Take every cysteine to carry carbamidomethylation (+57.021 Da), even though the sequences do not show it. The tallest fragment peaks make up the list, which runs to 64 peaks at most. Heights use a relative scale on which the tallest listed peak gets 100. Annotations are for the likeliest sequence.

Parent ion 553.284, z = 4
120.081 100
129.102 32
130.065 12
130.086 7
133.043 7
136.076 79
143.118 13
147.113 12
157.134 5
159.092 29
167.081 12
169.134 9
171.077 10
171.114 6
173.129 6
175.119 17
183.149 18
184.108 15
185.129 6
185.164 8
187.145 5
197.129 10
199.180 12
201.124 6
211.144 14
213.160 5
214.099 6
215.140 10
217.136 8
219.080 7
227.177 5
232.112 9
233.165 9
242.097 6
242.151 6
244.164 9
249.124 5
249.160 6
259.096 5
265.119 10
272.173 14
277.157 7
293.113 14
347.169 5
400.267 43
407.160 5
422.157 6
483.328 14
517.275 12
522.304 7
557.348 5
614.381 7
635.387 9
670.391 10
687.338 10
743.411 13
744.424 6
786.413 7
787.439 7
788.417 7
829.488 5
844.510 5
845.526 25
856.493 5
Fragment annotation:
m/z 147.113: y_1
m/z 400.267: y_3
m/z 687.338: y_6
m/z 786.413: y_7
m/z 483.328: b_5
m/z 743.411: b_7
m/z 856.493: b_8
m/z 129.102: y_1-H2O
m/z 130.086: y_1-NH3
m/z 233.165: b_5-H2O²⁺
m/z 242.151: int LAG
m/z 422.157: int YEE
m/z 120.081: Imm-F
m/z 136.076: Imm-Y
Best hit: KLAGIMEIYEEFVGDDPRK (confidence 0.90)
Modified residues: none; Theoretical neutral mass: 2209.1089 Da; Share of listed intensity explained: 43%; Cleavages seen: 7 of 18; Residues whose order the peaks leave open: K1-I5, M6-E7, Y9-F12, G14-D16, P17-R18

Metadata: Peptides were generated by digestion with trypsin. Precursors were fragmented using HCD; instrument: Q Exactive HF.